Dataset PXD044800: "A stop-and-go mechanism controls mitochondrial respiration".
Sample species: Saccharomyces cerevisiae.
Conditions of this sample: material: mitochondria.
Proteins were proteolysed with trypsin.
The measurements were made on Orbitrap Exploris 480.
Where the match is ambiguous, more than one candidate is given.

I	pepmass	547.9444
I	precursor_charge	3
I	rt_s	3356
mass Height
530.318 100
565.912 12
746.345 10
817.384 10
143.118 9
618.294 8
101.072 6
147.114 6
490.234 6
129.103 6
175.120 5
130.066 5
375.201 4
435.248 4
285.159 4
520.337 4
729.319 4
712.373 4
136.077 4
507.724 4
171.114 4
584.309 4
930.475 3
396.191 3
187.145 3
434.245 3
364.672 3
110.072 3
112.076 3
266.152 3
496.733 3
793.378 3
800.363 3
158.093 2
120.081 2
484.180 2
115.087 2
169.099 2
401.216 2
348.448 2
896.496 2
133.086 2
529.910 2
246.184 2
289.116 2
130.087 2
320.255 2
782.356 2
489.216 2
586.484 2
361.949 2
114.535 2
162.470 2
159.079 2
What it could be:
  AVEQK[Formyl]QIAQQDAER (prob. 65%)
  [Formyl]-AVEQKQIAQQDAER (prob. 25%)
Measured neutral mass: 1640.811 Da
What each peak is (top candidate): immonium Q at 101.072 | a2 at 143.118 | y1-NH3 at 158.093 | b2 at 171.114 | y1 at 175.120 | y6-H2O++ at 364.672 | y3 at 375.201 | y4 at 490.234 | b5 at 584.309 | y5 at 618.294 | b6 at 712.373 | y6-NH3 at 729.319 | y6 at 746.345 | y7-NH3 at 800.363 | y7 at 817.384 | b8 at 896.496 | y8 at 930.475